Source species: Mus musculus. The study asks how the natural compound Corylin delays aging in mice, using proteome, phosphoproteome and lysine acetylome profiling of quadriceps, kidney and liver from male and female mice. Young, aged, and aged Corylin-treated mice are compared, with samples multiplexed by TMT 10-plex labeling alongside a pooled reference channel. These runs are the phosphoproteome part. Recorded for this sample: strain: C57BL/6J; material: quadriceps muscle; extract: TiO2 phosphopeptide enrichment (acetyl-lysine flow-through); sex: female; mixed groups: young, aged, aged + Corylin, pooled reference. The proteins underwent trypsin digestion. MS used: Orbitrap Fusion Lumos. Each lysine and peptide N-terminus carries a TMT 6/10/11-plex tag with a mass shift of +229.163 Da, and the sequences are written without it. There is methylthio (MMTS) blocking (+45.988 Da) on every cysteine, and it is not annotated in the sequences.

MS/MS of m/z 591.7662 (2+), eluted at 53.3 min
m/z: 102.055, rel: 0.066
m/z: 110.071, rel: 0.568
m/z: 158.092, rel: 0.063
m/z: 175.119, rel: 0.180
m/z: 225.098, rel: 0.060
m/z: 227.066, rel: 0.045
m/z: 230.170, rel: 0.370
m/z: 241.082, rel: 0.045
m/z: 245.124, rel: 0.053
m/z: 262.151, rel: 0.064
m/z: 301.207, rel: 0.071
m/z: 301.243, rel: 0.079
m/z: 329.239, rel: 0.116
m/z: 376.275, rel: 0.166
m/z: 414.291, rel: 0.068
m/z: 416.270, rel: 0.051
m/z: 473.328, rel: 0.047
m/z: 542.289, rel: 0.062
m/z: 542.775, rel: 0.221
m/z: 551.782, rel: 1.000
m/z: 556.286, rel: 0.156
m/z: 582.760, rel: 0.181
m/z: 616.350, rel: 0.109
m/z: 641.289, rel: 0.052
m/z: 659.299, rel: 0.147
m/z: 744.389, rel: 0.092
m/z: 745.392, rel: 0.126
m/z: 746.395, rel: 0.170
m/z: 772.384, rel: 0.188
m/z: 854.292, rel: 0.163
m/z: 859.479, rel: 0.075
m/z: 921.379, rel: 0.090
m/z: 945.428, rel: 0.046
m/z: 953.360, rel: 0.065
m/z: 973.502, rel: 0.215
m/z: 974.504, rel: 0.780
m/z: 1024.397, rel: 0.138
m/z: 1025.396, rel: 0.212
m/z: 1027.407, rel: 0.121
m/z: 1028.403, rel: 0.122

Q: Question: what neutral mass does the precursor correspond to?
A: 1181.518 Da [(m/z − 1.00728) × 2].

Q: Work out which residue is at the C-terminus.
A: R, that is, arginine.

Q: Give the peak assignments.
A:
mz,ion
175.119,y(1) +R
262.151,y(2) +S
854.292,y(6)
329.239,b(1) +V
416.270,b(2) +S
659.299,b(3) +Y(ph)
772.384,b(4) +I
921.379,b(5) +C
158.092,y(1)-NH3
245.124,y(2)-NH3
641.289,b(3)-H2O
301.243,a(1)
744.389,a(4)
542.775,parent-H3PO4^2
582.760,parent-H2O^2
230.170,whole tag

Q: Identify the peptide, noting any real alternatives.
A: VSY(ph)ICSR 0.99